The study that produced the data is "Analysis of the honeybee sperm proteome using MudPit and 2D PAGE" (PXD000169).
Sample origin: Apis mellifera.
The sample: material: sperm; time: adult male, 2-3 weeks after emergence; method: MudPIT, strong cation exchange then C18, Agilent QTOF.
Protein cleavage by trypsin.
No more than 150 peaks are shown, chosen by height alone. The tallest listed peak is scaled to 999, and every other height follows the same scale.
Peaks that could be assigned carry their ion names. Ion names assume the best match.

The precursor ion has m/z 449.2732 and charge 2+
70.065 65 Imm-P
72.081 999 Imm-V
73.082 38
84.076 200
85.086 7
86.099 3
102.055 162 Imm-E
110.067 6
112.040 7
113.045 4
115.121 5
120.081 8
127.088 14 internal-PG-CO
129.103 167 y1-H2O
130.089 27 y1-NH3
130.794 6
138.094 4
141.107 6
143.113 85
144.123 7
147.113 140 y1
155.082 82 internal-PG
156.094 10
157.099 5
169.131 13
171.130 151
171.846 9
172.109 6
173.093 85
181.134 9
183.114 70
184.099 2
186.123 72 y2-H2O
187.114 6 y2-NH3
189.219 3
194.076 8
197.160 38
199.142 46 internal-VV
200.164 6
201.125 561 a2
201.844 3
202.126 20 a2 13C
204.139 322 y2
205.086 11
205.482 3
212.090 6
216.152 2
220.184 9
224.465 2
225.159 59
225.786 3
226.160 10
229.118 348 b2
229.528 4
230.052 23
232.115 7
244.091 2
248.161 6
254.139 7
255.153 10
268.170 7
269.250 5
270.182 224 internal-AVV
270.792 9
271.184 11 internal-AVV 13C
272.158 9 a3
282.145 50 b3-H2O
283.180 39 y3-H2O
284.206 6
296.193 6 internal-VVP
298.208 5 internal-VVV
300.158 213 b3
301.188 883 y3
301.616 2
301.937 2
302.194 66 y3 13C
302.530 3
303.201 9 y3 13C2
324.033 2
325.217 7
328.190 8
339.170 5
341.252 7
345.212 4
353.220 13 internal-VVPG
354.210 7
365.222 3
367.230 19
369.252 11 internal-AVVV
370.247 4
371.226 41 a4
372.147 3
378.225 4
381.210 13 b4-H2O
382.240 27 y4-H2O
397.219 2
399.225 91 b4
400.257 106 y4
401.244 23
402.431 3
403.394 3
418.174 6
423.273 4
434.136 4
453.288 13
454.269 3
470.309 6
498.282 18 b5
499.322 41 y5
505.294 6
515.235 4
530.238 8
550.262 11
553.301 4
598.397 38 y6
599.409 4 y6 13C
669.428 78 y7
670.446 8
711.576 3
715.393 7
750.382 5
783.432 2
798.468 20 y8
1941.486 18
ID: VEAVVVPGK, probability 0.99
Calculated mass: 896.5331 Da; Explained intensity: 81%; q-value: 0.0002; Species: Apis mellifera; Cleavage: one end was not made by the enzyme; Order not fixed by the main ion series: none